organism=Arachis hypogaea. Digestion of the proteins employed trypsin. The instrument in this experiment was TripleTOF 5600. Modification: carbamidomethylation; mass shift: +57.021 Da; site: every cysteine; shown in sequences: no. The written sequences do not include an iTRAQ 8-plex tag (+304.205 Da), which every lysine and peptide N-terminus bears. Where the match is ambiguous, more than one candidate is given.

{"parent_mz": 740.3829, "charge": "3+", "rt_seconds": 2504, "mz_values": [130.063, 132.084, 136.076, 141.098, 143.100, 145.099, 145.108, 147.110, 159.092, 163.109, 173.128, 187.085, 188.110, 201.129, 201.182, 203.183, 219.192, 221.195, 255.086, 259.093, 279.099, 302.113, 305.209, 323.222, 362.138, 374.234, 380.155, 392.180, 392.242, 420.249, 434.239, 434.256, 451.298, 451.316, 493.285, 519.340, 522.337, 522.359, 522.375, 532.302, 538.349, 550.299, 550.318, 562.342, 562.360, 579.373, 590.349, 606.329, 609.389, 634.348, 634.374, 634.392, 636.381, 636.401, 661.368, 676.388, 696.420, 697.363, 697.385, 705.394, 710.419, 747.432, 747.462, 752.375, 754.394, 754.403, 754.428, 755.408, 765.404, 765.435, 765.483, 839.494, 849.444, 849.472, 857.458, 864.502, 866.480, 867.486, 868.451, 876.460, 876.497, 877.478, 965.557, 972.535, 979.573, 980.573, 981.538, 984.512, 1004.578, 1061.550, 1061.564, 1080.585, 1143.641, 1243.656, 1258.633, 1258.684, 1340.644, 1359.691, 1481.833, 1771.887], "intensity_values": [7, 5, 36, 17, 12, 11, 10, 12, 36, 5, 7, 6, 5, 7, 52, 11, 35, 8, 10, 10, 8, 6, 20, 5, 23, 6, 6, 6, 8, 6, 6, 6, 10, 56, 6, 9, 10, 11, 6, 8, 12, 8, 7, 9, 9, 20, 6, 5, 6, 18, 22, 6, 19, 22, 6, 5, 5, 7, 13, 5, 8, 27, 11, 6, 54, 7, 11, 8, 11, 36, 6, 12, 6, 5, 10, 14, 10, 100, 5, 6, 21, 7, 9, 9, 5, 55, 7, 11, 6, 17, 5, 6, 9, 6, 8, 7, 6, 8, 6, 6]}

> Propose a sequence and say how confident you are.
TIDLEQGWDFMQK [confident, 99%]

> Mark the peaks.
* 451.316 = y1
* 579.373 = y2
* 710.419 = y3
* 519.340 = b2
* 634.374 = b3
* 747.462 = b4
* 876.497 = b5
* 1061.564 = b7
* 562.342 = y2-NH3
* 159.092 = Imm-W
* 305.209 = cleaved tag

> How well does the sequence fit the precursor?
m/z calculated: 740.3924. Resulting error: -12.8 ppm.

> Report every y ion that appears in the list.
y1, y2 and y3.

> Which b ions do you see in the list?
b2, b3, b4, b5 and b7.